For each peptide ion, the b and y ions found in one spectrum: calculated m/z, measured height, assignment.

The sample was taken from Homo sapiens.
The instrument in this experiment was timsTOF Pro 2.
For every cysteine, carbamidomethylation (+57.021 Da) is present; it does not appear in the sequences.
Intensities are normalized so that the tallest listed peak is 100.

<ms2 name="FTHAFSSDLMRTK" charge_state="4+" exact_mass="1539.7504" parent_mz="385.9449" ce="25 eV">
<Mz>248.160 386.182 404.262 425.726 457.219 469.242 535.302 648.386 691.320 763.413 850.445 937.477</Mz>
<int>65 50 65 76 64 80 100 89 75 80 16 38</int>
<annotation>"y2" "b3" "y3" "y7^2" "b4" "y8^2" "y4" "y5" "b6" "y6" "y7" "y8"</annotation>
</ms2>

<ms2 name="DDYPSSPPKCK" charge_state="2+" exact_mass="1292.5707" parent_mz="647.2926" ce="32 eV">
<Mz>307.143 394.124 491.177 532.291 629.344 665.241 716.376 803.408 900.461</Mz>
<int>83 64 63 83 61 59 61 25 100</int>
<annotation>"y2" "b3" "b4" "y4" "y5" "b6" "y6" "y7" "y8"</annotation>
</ms2>

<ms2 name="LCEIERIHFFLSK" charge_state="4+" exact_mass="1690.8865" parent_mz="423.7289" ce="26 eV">
<Mz>234.145 347.229 401.200 494.297 516.249 524.309 526.271 588.830 641.366 645.372 673.340 773.398 778.425 801.392 914.476 1051.535 1176.652 1198.604</Mz>
<int>59 46 93 72 47 57 76 64 100 84 78 29 72 88 49 16 66 31</int>
<annotation>"y2" "y3" "b6^2" "y4" "b4" "y8^2" "b8^2" "y9^2" "y5" "y10^2" "b10^2" "b12^2" "y6" "b6" "b7" "b8" "y9" "b9"</annotation>
</ms2>

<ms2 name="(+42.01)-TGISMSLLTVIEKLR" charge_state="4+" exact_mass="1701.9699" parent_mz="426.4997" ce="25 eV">
<Mz>288.203 329.716 379.250 401.203 416.298 486.316 545.341 658.425 757.493 946.491</Mz>
<int>8 34 30 31 51 28 39 100 46 31</int>
<annotation>"y2" "y5^2" "y6^2" "b4" "y3" "y8^2" "y4" "y5" "y6" "b9"</annotation>
</ms2>

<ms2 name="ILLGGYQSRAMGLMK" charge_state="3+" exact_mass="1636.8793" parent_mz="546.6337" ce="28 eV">
<Mz>278.153 340.259 447.238 621.310 649.821 650.336 706.363 762.905 1021.528 1298.634</Mz>
<int>33 30 16 32 41 37 100 33 5 14</int>
<annotation>"y2" "b3" "y8^2" "y11^2" "y12^2" "y6" "y13^2" "y14^2" "y9" "y12"</annotation>
</ms2>

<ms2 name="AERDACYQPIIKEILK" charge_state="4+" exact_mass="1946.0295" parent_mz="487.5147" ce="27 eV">
<Mz>373.281 433.677 472.215 477.323 502.324 543.252 630.419 703.283 743.503 856.587 866.346 953.639</Mz>
<int>87 98 64 92 45 99 38 45 100 34 56 13</int>
<annotation>"y3" "b7^2" "b4" "y8^2" "y4" "b5" "y5" "b6" "y6" "y7" "b7" "y8"</annotation>
</ms2>

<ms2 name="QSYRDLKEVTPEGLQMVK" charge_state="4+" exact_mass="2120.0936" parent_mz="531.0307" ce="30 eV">
<Mz>246.181 377.222 446.238 451.244 501.768 505.280 510.759 535.262 560.293 610.817 618.364 650.289 659.344 675.386 752.376 763.373 804.428 891.468 901.481 953.509 1002.529 1119.579 1230.640</Mz>
<int>43 36 59 42 56 25 41 8 52 28 38 33 37 100 46 22 28 24 33 23 39 4 10</int>
<annotation>"y2" "y3" "b7^2" "y8^2" "y9^2" "y4" "b8^2" "b4" "b9^2" "b10^2" "y5" "b5" "b11^2" "y6" "b13^2" "b6" "y7" "b7" "y8" "y16^2" "y9" "b9" "y11"</annotation>
</ms2>

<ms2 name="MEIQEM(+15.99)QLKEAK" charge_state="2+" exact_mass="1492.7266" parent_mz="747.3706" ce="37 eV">
<Mz>218.150 347.193 374.174 475.287 588.372 631.276 716.430 778.311 863.466 992.508 1019.454 1120.567 1276.591 1347.628 1362.693</Mz>
<int>100 61 90 98 92 97 48 60 99 64 79 54 76 40 33</int>
<annotation>"y2" "y3" "b3" "y4" "y5" "b5" "y6" "b6" "y7" "y8" "b8" "y9" "b10" "b11" "y11"</annotation>
</ms2>